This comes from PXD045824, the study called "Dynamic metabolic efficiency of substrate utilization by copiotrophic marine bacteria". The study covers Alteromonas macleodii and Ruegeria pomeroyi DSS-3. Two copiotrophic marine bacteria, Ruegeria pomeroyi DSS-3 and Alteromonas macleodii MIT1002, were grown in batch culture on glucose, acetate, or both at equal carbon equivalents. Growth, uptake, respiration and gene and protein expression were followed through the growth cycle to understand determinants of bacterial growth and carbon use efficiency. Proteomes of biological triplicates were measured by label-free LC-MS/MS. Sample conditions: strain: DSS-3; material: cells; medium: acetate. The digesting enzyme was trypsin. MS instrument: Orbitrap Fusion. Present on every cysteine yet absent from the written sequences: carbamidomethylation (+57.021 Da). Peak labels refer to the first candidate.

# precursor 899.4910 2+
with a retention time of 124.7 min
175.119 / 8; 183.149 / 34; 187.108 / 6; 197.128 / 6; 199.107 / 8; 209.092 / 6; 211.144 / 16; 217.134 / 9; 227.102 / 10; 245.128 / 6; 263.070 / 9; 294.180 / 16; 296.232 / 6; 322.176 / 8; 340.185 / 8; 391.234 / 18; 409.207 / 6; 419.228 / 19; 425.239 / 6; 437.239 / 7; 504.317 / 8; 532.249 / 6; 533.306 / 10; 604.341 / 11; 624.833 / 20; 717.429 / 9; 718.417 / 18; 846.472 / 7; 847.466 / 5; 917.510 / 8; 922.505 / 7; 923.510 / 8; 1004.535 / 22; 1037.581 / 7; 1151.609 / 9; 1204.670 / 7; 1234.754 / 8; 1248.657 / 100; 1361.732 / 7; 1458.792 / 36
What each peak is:
m/z 175.12: y1
m/z 183.15: int PL-CO
m/z 199.11: a2
m/z 209.09: b2-H2O
m/z 211.14: int PL
m/z 217.13: int PF-CO
m/z 227.10: b2
m/z 245.13: int PF
m/z 322.18: b3-H2O
m/z 340.19: b3
m/z 419.23: b4-H2O
m/z 437.24: b4
m/z 533.31: y5
m/z 604.34: y6
m/z 624.83: y12²⁺
m/z 717.43: y7
m/z 846.47: y8
m/z 917.51: y9
m/z 1004.54: y10
m/z 1151.61: y11
m/z 1248.66: y12
m/z 1361.73: y13
m/z 1458.79: y14
Plausible peptides:
- EPLPLPFSAELAGSTLR | very high
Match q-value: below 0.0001 | Taxon: Ruegeria pomeroyi